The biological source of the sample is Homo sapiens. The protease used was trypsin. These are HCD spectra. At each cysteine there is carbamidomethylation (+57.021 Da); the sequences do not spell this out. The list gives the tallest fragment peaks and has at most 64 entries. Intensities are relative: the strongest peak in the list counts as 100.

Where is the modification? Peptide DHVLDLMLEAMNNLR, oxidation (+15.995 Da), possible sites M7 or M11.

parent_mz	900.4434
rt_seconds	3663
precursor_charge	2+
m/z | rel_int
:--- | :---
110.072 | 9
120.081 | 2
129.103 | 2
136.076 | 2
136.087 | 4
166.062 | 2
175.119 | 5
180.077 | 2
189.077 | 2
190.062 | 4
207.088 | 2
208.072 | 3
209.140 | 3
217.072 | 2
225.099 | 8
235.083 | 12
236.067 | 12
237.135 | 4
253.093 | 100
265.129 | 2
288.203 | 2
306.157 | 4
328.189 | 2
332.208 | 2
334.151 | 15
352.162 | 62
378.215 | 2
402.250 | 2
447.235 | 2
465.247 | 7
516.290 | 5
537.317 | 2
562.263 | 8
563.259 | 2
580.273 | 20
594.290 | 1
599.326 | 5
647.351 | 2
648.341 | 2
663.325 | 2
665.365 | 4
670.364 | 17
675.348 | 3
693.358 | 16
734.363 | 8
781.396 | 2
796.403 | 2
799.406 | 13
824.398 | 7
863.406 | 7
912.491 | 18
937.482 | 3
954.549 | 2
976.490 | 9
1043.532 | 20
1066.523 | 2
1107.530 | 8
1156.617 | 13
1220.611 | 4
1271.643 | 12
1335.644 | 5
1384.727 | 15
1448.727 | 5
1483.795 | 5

For y6 at 734.363, y7 at 863.406 and y8 at 976.490, M11 gives a match and placement on M7 gives none. Result: site M11, DHVLDLMLEAM[Oxidation]NNLR.

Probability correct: 99%
Annotated peaks:
ion	m/z
y1	175.119
y2	288.203
y3	402.250
y4	516.290
y5	663.325
y6	734.363
y7	863.406
y8	976.490
y9	1107.530
y10	1220.611
y11	1335.644
y12	1448.727
b2	253.093
b3	352.162
b4	465.247
b5	580.273
b6	693.358
b7	824.398
b8	937.482
b9	1066.523
y5-CH4SO	599.326
y6-CH4SO	670.364
y7-CH4SO	799.406
y8-CH4SO	912.491
y9-CH4SO	1043.532
y10-CH4SO	1156.617
y11-CH4SO	1271.643
y12-CH4SO	1384.727
y13-CH4SO	1483.795
b2-H2O	235.083
b3-H2O	334.151
b4-H2O	447.235
b5-H2O	562.263
b6-H2O	675.348
a2	225.099
a6	665.365
a7	796.403
internal HV-CO	209.140
internal HV	237.135
internal VLD	328.189
imm(H)	110.072